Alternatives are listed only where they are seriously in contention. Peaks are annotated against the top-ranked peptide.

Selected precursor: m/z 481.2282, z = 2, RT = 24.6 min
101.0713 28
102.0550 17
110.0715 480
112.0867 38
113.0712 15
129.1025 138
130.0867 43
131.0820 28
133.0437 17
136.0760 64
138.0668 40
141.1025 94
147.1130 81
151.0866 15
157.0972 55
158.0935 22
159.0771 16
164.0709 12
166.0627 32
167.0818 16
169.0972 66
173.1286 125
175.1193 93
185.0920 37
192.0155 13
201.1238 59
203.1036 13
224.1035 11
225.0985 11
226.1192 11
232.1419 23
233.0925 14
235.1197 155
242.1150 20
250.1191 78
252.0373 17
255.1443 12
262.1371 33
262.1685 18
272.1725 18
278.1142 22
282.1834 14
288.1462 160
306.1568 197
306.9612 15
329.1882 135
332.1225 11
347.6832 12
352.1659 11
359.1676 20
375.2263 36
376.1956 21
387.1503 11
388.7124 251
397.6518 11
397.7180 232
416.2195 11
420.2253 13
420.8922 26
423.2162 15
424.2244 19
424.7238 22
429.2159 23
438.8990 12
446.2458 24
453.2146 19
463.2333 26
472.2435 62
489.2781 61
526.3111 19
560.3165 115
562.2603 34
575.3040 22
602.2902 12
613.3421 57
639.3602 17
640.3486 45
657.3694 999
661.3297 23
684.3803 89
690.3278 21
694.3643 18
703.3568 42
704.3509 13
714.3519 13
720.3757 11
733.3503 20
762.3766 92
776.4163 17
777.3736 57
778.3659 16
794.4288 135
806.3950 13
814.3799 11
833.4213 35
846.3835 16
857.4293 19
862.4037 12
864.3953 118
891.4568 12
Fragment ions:
147.1130: y1
262.1371: y2
375.2263: y3
575.3040: y5
690.3278: y6
777.3736: y7
864.3953: y8
185.0920: b2
387.1503: b4
129.1025: y1-H2O
130.0867: y1-NH3
846.3835: y8-H2O
167.0818: b2-H2O
157.0972: a2
102.0550: imm. E
Leading candidate: PSSDAELDK
Estimated confidence: 90%
Modifications: none
Mass error: +1.9 ppm
Intensity explained: 12%
Bond coverage: 7 of 8
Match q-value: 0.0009
From protein: Cytosolic juvenile hormone binding protein 36 kDa subunit (cJHBP, Q9U557)
Species: Bombyx mori
Precursor neutral mass: 960.442 Da

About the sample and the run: The specimen is from Bombyx mori. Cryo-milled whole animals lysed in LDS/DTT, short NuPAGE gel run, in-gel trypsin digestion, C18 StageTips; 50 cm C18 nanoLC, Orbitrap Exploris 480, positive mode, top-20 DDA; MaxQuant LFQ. Conditions of this sample: material: whole animal; time: pupa, day 3 post-pupation; stage: pupa. The proteins had been digested by trypsin. MS/MS on Orbitrap Exploris 480, fragmentation by HCD.